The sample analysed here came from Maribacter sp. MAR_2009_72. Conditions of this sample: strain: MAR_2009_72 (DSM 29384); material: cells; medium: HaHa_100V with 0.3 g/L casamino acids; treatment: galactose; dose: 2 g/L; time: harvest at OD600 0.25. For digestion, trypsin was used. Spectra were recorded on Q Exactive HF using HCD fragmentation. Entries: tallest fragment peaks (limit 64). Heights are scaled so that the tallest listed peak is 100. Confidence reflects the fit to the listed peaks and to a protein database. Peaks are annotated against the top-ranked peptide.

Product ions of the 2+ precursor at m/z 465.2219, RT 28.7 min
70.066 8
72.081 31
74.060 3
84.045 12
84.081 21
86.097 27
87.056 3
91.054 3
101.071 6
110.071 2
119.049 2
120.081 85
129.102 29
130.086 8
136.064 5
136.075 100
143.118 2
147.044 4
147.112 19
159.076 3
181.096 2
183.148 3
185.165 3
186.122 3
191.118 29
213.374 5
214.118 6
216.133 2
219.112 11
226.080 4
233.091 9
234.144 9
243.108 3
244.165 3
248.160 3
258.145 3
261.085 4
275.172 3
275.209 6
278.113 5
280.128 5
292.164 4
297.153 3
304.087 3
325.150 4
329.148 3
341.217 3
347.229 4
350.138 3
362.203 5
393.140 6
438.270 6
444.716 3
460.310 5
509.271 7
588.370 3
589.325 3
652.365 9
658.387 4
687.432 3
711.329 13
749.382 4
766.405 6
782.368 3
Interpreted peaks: {"Imm-Q-NH3": 84.045, "Imm-K-NH3": 84.081, "Imm-Q": 101.071, "Imm-F": 120.081, "y1-H2O": 129.102, "y1-NH3": 130.086, "y1": 147.112, "a2": 191.118, "b2": 219.112, "y2-NH3": 258.145, "y2": 275.172, "y3": 362.203, "y4": 509.271, "y6": 711.329, "y7": 782.368}
Call: FASDFSQK (99%)
Elemental formula: C42H60N10O14
Calculated monoisotopic mass: 928.4290 Da
Protein: Regulatory protein, Fis family (SAMN05192540_0628, A0A1H4JY65)
Precursor neutral mass: 928.429 Da
Stretches of unproven order: S3-D4